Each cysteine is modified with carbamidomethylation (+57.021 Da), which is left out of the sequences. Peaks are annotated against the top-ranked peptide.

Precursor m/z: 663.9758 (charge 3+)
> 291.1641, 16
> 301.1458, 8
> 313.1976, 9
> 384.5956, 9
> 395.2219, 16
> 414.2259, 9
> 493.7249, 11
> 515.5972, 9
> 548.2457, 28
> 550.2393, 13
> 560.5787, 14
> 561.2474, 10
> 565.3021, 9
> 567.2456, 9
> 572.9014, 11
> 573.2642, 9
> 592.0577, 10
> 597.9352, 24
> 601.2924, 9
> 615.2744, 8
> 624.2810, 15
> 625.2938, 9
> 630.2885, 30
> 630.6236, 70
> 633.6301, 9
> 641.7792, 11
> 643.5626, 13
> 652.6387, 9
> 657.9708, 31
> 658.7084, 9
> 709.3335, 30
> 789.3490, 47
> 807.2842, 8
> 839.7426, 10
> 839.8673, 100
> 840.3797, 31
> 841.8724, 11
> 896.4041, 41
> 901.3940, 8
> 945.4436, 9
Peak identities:
291.1641 → y3
548.2457 → y5
709.3335 → y13++
789.3490 → y14++
839.8673 → y15++
896.4041 → y16++
573.2642 → b5
630.2885 → b6
395.2219 → b4-H2O
841.8724 → b15-NH3++
657.9708 → precursor-H2O+++
Sequence: TPLTCGCAQRPSIPCSGK (0.90)
Elemental formula: C80H136N26O27S3
Calculated mass: 1988.9230 Da
Intensity explained: 48%
Cleavages seen: 7 of 17
Measured neutral mass: 1988.906 Da
Order not fixed by the main ion series: T1-P2, C7-I13, P14-C15, S16-K18

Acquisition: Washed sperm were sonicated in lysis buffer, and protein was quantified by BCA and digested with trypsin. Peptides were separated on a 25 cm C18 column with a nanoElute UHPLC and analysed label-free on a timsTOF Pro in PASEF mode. Sample details: organism: Macaca fascicularis; material: sperm. Digestion protease: trypsin. The instrument used was timsTOF Pro.